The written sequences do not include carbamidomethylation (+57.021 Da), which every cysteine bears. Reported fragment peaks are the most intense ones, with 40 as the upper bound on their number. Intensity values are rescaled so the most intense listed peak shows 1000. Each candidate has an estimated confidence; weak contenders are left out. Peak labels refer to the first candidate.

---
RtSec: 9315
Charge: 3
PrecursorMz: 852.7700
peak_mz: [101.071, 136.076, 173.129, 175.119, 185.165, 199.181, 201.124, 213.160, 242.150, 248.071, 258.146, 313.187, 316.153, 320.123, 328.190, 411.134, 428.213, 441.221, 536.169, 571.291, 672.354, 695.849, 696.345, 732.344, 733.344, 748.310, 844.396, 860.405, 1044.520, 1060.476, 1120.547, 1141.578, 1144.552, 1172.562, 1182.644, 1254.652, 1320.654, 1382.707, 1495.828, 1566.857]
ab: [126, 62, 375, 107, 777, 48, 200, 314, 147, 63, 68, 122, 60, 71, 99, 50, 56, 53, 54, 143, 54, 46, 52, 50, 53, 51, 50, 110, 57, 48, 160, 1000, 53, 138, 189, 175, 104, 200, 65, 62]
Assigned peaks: 175.119 y1 +R, 441.221 y3 +HE, 732.344 y5 +YQ, 860.405 y6 +Q, 1044.520 y8 +AL, 1141.578 y9 +P, 571.291 y9^2+, 1254.652 y10 +L, 1382.707 y11 +Q, 1495.828 y12 +I, 1566.857 y13 +A, 213.160 b2 +LV, 328.190 b3 +D, 748.310 b7, 185.165 a2, 242.150 int IQ, 313.187 int IQA, 428.213 int DIQA, 101.071 imm Q, 136.076 imm Y, 733.344 y5 isotope
Hits:
1. LVDSSMDIQAIQLPALQYQHER with an M+1 precursor, fairly confident, 85%
2. LVDSSMDIQ[+0.9840]AIQLPALQYQHER, doubtful, 5%
Elemental formula: C111H179N31O36S
Cleavages seen: 13 of 21
Stretches of unproven order: L1-V2, S4-D7, I8-Q9, A15-L16, Y18-Q19, H20-E21

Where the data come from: The biological source of the sample is Homo sapiens. Sample details: strain: MCF7; material: cell line. For digestion, trypsin was used. The data were collected using HCD fragmentation.